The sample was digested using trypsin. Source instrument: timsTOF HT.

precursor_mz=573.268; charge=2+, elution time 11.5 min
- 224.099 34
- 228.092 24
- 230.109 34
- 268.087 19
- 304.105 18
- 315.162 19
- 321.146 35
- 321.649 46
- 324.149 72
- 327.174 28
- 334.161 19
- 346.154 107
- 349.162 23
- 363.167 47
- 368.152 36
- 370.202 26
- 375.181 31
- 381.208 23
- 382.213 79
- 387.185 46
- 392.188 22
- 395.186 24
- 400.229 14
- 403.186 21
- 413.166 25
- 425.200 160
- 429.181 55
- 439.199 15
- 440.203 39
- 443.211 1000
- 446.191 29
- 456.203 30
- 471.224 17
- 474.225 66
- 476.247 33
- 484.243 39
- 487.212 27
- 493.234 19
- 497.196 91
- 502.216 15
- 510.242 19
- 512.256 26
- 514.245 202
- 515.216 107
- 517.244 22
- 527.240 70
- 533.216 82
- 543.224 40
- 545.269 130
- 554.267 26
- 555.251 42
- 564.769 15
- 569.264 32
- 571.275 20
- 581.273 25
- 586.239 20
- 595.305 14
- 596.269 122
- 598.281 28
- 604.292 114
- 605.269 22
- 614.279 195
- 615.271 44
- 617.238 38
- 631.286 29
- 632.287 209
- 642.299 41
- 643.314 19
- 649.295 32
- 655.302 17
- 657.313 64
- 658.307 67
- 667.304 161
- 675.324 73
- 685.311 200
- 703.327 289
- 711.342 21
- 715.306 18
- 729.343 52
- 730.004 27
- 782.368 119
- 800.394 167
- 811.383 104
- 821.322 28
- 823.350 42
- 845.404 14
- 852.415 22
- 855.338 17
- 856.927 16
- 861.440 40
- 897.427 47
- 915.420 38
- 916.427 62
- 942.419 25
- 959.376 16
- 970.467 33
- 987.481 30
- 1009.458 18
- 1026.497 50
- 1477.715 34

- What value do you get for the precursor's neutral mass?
  M = (m/z − 1.00728) × 2 = 1144.521 Da.

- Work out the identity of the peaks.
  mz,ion
346.154,y3
443.211,y4
514.245,y5
916.427,y9
987.481,y10
230.109,b3
533.216,b6
632.287,b7
703.327,b8
800.394,b9
897.427,b10
425.200,y4-H2O
595.305,y6-H2O
811.383,y8-H2O
515.216,b6-H2O
614.279,b7-H2O
685.311,b8-H2O
782.368,b9-H2O
604.292,a7
675.324,a8
387.185,int. SEVA

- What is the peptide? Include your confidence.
  1) SAASSEVAPPET [99%]

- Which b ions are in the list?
  b3, b6, b7, b8, b9 and b10.